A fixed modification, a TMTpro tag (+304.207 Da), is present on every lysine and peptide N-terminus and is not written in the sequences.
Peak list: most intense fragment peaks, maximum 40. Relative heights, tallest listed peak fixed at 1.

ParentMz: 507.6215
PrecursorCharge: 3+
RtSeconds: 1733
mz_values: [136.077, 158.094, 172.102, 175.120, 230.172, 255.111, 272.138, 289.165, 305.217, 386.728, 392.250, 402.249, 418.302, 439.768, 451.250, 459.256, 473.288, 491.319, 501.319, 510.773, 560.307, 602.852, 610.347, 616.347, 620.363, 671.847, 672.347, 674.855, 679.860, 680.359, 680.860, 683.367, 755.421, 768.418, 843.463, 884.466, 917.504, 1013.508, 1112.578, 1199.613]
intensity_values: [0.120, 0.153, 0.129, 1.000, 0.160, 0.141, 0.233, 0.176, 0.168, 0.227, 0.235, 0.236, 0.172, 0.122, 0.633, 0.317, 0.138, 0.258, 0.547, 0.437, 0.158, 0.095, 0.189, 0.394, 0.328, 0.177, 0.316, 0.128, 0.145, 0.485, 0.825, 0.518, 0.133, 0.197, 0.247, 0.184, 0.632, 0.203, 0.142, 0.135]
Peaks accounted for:
- y1, 175.120
- y7++, 451.250
- y4, 501.319
- b6++, 510.773
- y5, 616.347
- b3, 620.363
- b2, 491.319
- y3, 402.249
- b1, 392.250
- y2-NH3, 272.138
- y6++, 386.728
- y8-NH3, 1013.508
- y7-NH3, 884.466
- y2, 289.165
- whole tag, 305.217
- b7++, 560.307
- y1-NH3, 158.094
- y9-NH3, 1112.578
- y6-NH3, 755.421
Shortlist:
1) SVEERDVINR - 99%
Elemental formula: C57[13C]7H110N18[15N]2O22; Matched intensity: 52%; Source protein: Rho GTPase-activating protein 32 (Arhgap32, Q811P8); Position in protein: 942-951; Species: Mus musculus; Precursor neutral mass: 1519.843 Da; Order not fixed by the main ion series: none

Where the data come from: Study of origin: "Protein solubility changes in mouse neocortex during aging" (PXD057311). Source organism: Mus musculus. The sample: run type: fraction series; material: neocortex; fraction: basic pH fraction 30. Protease used: trypsin. Which instrument and fragmentation? Orbitrap Exploris 480 and HCD.